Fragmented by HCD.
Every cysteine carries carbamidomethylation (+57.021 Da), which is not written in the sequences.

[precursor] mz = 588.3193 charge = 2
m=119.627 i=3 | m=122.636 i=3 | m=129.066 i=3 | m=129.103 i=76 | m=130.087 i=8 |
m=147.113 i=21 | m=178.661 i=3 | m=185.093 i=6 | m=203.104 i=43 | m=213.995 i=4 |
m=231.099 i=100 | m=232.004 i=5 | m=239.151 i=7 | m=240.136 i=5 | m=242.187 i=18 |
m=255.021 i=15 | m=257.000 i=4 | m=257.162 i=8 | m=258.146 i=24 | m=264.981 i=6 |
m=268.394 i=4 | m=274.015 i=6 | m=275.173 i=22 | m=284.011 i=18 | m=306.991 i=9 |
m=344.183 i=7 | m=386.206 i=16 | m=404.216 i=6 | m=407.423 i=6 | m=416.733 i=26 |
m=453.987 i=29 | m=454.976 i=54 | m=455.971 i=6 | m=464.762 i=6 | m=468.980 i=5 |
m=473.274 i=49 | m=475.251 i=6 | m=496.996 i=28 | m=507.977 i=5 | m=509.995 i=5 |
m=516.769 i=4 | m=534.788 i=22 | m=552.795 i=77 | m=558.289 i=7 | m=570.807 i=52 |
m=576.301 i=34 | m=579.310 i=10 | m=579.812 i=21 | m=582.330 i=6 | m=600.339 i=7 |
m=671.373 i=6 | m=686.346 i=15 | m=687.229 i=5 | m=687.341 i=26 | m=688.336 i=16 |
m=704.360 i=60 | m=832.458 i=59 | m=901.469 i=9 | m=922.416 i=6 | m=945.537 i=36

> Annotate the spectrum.
147.113,y_1
275.173,y_2
404.216,y_3
475.251,y_4
576.301,y_5
704.360,y_6
832.458,y_7
416.733,y_7^2
945.537,y_8
473.274,y_8^2
231.099,b_2
344.183,b_3
600.339,b_5
901.469,b_8
129.103,y_1-H2O
130.087,y_1-NH3
257.162,y_2-H2O
258.146,y_2-NH3
386.206,y_3-H2O
558.289,y_5-H2O
686.346,y_6-H2O
464.762,y_8-NH3^2
582.330,b_5-H2O
203.104,a_2
579.310,prec-H2O^2
579.812,prec-NH3^2
242.187,int(IK)

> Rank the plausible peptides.
TEIKQTAEQK - almost certain

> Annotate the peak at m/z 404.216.
m/z 404.216 is y_3: the last 3 residues (EQK), charge 1+.

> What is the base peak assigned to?
At m/z 231.099: b_2, corresponding to the first 2 residues (TE), charge 1+.